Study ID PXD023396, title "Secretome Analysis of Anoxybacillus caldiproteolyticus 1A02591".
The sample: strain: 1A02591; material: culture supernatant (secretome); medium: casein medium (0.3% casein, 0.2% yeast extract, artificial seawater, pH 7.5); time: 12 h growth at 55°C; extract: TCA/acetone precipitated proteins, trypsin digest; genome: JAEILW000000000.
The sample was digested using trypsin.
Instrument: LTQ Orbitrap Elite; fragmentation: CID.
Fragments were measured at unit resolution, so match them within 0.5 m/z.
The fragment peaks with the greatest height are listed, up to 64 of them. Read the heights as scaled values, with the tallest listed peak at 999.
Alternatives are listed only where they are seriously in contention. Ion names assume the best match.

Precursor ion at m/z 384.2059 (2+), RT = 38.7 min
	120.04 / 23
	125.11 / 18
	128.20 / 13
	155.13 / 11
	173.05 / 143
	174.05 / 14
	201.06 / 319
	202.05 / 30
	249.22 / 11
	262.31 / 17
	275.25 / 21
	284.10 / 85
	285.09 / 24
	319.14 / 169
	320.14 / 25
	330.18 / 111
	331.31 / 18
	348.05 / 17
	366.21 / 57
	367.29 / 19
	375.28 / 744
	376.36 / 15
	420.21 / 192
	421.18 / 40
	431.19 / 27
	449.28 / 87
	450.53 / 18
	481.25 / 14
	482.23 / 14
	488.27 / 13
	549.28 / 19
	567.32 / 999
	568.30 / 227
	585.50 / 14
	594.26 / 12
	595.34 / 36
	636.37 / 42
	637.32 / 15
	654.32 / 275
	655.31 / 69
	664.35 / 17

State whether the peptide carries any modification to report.
No.

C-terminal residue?
R = arginine.

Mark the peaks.
319.14,y(3)
420.21,y(4)
567.32,y(5)
284.10,y(5)²⁺
654.32,y(6)
201.06,b(2)
449.28,b(4)
275.25,y(5)-H2O²⁺
636.37,y(6)-H2O
330.18,b(3)-H2O
431.19,b(4)-H2O
173.05,a(2)
375.28,parent-H2O²⁺
120.04,F immonium
421.18,y(4)+i
568.30,y(5)+i
655.31,y(6)+i

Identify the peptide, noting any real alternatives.
1) ISFTGSR (almost certain, 99%)

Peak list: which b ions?
b2 and b4.